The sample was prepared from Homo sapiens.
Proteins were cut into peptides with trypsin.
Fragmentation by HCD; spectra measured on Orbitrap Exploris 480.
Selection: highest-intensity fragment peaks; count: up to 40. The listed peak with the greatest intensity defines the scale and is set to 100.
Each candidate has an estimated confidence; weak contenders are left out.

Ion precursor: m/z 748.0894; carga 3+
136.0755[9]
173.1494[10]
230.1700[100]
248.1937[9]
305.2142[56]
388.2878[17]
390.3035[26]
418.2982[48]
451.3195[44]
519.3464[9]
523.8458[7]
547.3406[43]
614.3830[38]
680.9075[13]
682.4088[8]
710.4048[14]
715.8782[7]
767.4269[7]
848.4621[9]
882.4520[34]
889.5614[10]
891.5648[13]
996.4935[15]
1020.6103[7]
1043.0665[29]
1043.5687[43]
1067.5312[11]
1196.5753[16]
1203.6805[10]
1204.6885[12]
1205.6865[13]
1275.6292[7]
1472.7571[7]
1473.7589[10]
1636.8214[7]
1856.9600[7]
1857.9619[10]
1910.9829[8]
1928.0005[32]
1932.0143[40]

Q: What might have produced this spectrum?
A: (+304.21)-LEYGDNAEK(+304.21)YK(+304.21)
Conf.: secure

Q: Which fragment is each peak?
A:
ion	m/z
imm. Y	136.0755
tag ion	305.2142
a1	390.3035
b1	418.2982
y1	451.3195
a2	519.3464
y3^2	523.8458
b2	547.3406
y2	614.3830
y6^2	680.9075
a3	682.4088
b3	710.4048
b4	767.4269
y9^2	848.4621
b5	882.4520
b6	996.4935
b7	1067.5312
b8	1196.5753

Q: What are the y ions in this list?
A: y1, y2, y3, y6 and y9.